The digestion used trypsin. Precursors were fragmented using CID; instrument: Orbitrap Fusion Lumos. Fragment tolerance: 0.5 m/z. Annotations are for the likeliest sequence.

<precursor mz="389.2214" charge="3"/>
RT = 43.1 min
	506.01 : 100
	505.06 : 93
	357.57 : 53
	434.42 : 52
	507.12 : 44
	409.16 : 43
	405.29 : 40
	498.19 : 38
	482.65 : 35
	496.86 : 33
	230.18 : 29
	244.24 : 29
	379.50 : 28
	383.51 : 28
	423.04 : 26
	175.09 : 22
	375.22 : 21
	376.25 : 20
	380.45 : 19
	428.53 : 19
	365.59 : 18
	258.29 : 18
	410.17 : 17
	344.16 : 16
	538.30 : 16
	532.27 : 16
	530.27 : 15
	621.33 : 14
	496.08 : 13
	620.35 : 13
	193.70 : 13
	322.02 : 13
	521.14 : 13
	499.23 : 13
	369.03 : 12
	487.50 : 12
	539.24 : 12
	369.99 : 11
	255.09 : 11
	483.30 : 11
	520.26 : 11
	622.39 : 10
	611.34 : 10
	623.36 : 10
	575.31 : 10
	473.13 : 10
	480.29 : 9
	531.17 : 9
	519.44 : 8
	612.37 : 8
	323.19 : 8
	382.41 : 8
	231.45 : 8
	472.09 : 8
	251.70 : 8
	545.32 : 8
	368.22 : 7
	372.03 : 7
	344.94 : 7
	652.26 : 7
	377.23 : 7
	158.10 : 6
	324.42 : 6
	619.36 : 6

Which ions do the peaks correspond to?
175.09 y(1) +R, 322.02 y(2) +F, 409.16 y(3) +S, 538.30 y(4) +E, 193.70 b(1) 2+ +[+229.1629]-R, 258.29 b(2) 2+ +E, 379.50 b(4) 2+ +LE, 423.04 b(5) 2+ +S, 158.10 y(1)-NH3, 383.51 precursor-H2O 3+, 410.17 y(3) isotope

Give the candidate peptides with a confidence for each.
[+229.1629]-RELESFR (99%)

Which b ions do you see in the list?
b1, b2, b4 and b5.

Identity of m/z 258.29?
The ion at m/z 258.29 is b(2) 2+, corresponding to the first 2 residues (RE), charge 2+.